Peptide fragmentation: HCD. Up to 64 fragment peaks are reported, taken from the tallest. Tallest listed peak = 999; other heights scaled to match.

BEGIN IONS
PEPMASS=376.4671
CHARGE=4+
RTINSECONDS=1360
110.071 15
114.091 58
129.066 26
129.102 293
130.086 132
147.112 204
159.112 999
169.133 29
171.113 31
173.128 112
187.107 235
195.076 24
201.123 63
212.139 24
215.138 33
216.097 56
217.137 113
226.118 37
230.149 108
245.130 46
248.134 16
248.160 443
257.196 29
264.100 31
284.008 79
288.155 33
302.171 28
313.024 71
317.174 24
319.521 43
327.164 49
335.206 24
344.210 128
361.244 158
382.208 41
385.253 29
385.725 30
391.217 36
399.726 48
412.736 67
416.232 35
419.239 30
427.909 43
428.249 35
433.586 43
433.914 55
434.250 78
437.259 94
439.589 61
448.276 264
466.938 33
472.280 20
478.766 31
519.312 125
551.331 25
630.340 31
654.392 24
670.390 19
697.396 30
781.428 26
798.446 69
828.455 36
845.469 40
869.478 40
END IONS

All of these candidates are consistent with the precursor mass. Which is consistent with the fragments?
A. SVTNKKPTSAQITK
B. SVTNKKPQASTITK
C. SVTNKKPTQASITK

Option: C; peptide: SVTNKKPTQASITK.

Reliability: very strong, 99%
Annotation: y1-H2O = 129.10, y1-NH3 = 130.09, y1 = 147.11, a2 = 159.11, VT-CO internal = 173.13, b2 = 187.11, VT internal = 201.12, IT internal = 215.14, TN internal = 216.10, y2-H2O = 230.15, y2 = 248.16, KK internal = 257.20, b3 = 288.16, SIT internal = 302.17, PTQ internal = 327.16, y3 = 361.24, b12+++ = 419.24, y12+++ = 439.59, y4 = 448.28, y5 = 519.31, y10++ = 551.33, y6-NH3 = 630.34, y8 = 845.47